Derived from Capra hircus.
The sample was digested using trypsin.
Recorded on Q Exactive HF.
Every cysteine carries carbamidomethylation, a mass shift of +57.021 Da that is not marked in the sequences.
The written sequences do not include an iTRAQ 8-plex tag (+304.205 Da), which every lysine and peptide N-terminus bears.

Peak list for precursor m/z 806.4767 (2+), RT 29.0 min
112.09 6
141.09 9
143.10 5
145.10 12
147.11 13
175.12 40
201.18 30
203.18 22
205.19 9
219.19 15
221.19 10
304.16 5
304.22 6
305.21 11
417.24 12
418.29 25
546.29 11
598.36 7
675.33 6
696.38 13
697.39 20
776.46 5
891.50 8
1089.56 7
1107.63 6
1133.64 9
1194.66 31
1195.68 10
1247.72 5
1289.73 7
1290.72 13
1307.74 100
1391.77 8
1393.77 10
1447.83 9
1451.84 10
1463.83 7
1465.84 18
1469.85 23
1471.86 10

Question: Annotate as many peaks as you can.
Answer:
175.12 → y1 +R
304.16 → y2 +E
417.24 → y3 +I
546.29 → y4 +E
675.33 → y5 +E
1107.63 → y6 +K
1194.66 → y7 +S
418.29 → b1 +L
598.36 → b5^2
112.09 → imm R-NH3

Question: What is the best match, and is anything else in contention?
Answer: {"LSKEEIER": 0.99}

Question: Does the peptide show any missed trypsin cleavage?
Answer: No cut occurred after K3, so the count is 1.

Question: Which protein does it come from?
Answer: Heat shock 70 kDa protein 1-like (A0A8C2S0T3), residues 555 to 562 (other genes whose proteins hold it: 7).

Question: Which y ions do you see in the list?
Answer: y1, y2, y3, y4, y5, y6 and y7.